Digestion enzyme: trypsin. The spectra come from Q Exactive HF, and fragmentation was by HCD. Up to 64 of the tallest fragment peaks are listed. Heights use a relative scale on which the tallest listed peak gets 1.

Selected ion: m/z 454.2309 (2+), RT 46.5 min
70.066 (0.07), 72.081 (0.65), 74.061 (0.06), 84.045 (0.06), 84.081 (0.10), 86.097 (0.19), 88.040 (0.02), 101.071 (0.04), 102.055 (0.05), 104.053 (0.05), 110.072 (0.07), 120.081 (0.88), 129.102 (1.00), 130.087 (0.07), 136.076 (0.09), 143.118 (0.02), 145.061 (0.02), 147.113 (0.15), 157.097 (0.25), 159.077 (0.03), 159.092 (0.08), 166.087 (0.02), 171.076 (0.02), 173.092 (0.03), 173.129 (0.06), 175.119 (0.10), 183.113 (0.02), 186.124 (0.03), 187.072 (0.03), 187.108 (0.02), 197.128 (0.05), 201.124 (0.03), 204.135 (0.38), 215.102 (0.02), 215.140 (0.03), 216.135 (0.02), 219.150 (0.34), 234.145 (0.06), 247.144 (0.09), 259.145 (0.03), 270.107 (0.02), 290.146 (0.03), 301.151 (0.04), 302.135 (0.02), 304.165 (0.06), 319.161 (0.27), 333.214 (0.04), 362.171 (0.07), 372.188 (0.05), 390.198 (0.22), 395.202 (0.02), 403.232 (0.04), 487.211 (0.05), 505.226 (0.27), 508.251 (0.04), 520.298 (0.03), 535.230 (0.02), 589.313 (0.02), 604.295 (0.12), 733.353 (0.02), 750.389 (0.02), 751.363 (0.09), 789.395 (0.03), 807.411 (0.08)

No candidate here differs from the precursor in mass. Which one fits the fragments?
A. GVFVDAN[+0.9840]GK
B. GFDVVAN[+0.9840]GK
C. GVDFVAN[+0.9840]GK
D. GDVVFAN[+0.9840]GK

A, namely GVFVDAN[+0.9840]GK.

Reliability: very strong, 99%
Peak labels: imm(V) 72.081, imm(K-NH3) 84.081, imm(D) 88.040, imm(F) 120.081, a2 129.102, y1-NH3 130.087, y1 147.113, b2 157.097, int(DA-CO) 159.077, y2-H2O 186.124, int(DA) 187.072, y2-NH3 187.108, y2 204.135, int(VD) 215.102, int(VF-CO) 219.150, int(VF) 247.144, y3-H2O 301.151, y3-NH3 302.135, b3 304.165, y3 319.161, int(FVD) 362.171, y4-H2O 372.188, y4 390.198, b4 403.232, y5-H2O 487.211, y5 505.226, y6 604.295, y7-H2O 733.353, y7 751.363